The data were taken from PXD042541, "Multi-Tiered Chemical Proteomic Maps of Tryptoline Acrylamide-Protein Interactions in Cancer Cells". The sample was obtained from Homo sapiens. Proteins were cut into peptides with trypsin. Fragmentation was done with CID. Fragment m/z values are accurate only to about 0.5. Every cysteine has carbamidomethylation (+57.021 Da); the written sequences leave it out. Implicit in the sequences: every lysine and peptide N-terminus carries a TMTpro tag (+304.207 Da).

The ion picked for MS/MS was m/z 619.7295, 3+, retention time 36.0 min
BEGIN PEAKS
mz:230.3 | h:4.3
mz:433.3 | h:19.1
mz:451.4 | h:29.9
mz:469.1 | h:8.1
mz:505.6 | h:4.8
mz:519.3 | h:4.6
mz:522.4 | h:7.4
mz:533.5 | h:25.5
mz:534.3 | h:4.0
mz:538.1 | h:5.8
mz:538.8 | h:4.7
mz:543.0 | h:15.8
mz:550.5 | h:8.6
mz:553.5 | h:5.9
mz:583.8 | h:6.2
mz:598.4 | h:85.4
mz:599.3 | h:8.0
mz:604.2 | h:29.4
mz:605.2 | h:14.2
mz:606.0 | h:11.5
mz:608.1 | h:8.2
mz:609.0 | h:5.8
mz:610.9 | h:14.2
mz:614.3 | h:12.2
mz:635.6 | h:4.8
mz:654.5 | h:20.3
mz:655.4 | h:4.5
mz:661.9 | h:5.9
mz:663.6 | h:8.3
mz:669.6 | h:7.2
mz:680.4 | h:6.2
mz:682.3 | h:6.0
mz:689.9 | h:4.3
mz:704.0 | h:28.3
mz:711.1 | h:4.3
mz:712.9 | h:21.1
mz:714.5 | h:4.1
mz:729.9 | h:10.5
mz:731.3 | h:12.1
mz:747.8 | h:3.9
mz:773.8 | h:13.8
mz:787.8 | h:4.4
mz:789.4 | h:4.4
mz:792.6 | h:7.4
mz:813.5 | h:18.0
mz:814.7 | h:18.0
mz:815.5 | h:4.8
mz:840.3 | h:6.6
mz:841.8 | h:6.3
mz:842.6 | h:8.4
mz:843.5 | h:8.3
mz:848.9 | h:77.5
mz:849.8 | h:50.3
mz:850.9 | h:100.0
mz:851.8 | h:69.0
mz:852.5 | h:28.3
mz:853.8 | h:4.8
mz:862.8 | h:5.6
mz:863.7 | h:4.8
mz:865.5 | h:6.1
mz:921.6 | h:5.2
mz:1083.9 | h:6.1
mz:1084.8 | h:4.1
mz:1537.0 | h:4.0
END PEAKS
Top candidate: QKAEELVK (firm, 99%)
Calculated mass: 1856.1553 Da
Error: +6.1 ppm
Observed mass: 1856.167 Da
Order not shown by the fragments: none
Explained peaks: 451.4 y1, 469.1 b3 2+, 533.5 b4 2+, 550.5 y2, 654.5 b6 2+, 663.6 y3, 704.0 b7 2+ or y7-H2O 2+, 712.9 y7 2+, 792.6 y4, 865.5 b2, 921.6 y5